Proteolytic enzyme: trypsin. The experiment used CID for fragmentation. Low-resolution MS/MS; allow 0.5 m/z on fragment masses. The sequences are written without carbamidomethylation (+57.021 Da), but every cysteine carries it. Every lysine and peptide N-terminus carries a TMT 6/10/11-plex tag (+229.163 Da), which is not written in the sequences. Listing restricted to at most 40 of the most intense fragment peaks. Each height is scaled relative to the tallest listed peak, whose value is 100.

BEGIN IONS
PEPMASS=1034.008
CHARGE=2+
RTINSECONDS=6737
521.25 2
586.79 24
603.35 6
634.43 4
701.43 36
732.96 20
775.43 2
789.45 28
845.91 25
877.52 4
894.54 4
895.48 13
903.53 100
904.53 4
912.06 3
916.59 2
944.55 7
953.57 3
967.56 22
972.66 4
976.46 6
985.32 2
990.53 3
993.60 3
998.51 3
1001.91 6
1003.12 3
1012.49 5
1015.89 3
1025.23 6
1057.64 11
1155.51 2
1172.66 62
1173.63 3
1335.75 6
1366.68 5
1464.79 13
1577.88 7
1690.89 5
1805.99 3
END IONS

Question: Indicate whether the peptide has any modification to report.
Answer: No, none to report.

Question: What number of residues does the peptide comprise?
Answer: Length: 16 residues.

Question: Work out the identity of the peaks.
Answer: {"603.35": "y5", "895.48": "y7", "1366.68": "y12", "701.43": "b4", "944.55": "b7", "1057.64": "b8", "1172.66": "b9", "586.79": "b9^2+", "1335.75": "b10", "1464.79": "b11", "732.96": "b11^2+", "1577.88": "b12", "789.45": "b12^2+", "1690.89": "b13", "845.91": "b13^2+", "1805.99": "b14", "903.53": "b14^2+", "967.56": "b15^2+", "877.52": "y7-H2O", "993.60": "y8-NH3", "1155.51": "b9-NH3", "916.59": "a7", "1025.23": "p-H2O^2+", "1173.63": "b9 isotope"}

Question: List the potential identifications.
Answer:
1. RAEDGSVIDYELIDQD - 99%